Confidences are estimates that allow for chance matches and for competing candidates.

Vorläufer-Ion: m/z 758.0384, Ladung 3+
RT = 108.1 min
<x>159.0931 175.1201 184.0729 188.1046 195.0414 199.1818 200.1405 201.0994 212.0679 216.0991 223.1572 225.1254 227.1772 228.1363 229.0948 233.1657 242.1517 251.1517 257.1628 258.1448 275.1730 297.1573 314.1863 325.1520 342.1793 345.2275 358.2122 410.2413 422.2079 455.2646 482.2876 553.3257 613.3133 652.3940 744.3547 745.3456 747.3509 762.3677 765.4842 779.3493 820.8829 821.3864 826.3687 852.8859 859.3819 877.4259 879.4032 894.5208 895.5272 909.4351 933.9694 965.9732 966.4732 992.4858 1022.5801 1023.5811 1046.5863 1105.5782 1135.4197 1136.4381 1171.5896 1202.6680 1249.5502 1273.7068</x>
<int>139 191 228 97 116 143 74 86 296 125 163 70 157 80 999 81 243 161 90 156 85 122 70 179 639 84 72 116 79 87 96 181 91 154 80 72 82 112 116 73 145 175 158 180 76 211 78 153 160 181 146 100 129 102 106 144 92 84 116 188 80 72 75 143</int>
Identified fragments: 201.0994: a2, 212.0679: b2-NH3, 229.0948: b2, 257.1628: y2-H2O, 258.1448: y2-NH3, 275.1730: y2, 314.1863: a3, 325.1520: b3-NH3, 342.1793: b3, 358.2122: y3-CH4SO, 422.2079: y3, 455.2646: b4, 747.3509: y12-CH4SO^2, 762.3677: y6-CH4SO, 779.3493: y12^2, 820.8829: y13-CH4SO^2, 821.3864: y13-CH4SO^2 13C, 826.3687: y6, 852.8859: y13^2, 877.4259: y14-CH4SO^2, 909.4351: y14^2, 933.9694: y15-CH4SO^2, 965.9732: y15^2, 966.4732: y15^2 13C
Sequence: NNLLLFFDRPSEPC(+57.02)FM(+15.99)QK
Estimated confidence: 90%
Explained intensity: 48%
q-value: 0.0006
Neutral mass: 2271.093 Da
Probable co-eluting peptide: HLNTFMDC(+57.02)DLQELVAHGLR (3+, m/z 757.04): 175.1201: y1, 251.1517: b2, 345.2275: y3, 482.2876: y4, 553.3257: y5, 613.3133: b5, 652.3940: y6, 744.3547: b6, 859.3819: b7, 894.5208: y8, 1022.5801: y9

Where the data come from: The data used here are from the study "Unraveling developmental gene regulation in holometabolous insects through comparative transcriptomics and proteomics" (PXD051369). The sample is from Bombyx mori. Conditions of this sample: material: whole animal; time: egg, freshly laid (white); stage: egg. Proteins were proteolysed with trypsin. Peptides were fragmented with HCD and the spectra were recorded on Orbitrap Exploris 480.